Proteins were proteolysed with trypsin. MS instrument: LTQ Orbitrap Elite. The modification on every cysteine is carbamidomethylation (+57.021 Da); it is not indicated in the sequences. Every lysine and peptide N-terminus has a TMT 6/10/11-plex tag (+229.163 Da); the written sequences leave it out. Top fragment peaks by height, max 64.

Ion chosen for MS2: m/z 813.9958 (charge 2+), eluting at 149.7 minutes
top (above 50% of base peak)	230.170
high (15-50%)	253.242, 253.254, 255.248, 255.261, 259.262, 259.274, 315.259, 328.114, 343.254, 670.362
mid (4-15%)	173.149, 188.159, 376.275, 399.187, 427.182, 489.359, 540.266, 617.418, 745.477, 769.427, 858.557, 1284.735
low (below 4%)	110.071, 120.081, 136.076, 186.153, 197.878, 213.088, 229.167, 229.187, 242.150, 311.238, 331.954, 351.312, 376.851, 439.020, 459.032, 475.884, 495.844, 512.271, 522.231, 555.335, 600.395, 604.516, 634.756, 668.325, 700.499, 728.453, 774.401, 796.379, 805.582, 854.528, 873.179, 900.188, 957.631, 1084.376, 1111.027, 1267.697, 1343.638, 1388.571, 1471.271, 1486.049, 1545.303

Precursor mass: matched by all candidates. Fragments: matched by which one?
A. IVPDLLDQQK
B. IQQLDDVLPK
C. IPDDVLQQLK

C, sequence IPDDVLQQLK. Matched b and y fragment ions: 3 for A, 3 for B and 11 for C.

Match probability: 99%
Explained peaks: 230.170 intact tag; 315.259 a1; 328.114 int. PDD; 343.254 b1; 376.275 y1; 427.182 int. PDDV; 489.359 y2; 540.266 int. PDDVL; 555.335 b3; 600.395 y3-NH3; 617.418 y3; 668.325 int. PDDVLQ; 670.362 b4; 728.453 y4-NH3; 745.477 y4; 769.427 b5; 858.557 y5; 957.631 y6; 1267.697 y9-NH3; 1284.735 y9